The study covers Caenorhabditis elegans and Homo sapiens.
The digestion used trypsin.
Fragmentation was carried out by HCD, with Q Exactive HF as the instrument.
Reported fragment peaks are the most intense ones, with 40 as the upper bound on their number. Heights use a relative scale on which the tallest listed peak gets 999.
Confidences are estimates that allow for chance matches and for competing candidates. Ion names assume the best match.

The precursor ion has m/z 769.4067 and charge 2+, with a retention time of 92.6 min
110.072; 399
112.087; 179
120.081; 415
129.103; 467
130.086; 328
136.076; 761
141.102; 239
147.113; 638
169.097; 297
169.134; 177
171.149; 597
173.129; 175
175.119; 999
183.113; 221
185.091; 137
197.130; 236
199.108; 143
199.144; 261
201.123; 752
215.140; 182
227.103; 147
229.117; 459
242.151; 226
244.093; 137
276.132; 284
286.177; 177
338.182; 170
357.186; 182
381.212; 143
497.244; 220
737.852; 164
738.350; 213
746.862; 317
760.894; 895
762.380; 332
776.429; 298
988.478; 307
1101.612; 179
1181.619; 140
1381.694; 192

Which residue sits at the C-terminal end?
Arginine, symbol R.

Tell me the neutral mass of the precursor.
That works out to 1536.799 Da: (m/z − 1.00728) × 2.

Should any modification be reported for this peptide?
Negative.

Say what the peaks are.
| m/z | ion |
|---|---|
| 175.119 | y1 |
| 338.182 | y2 |
| 776.429 | y6 |
| 1181.619 | y9 |
| 1381.694 | y11 |
| 357.186 | b3 |
| 762.380 | b6 |
| 988.478 | b8 |
| 760.894 | parent-NH3++ |
| 112.087 | immonium R-NH3 |
| 136.076 | immonium Y |

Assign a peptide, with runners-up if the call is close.
RAEYLEPEIVYR [confident]

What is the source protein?
dolichyl-phosphate beta-glucosyltransferase (algn-5, Q8WSL9, Caenorhabditis elegans), residues 44 to 55.

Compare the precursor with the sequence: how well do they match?
By calculation the m/z is 769.4041, which means an error of +3.4 ppm.

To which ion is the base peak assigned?
m/z 175.119 is y1: the last residue (R), charge 1+.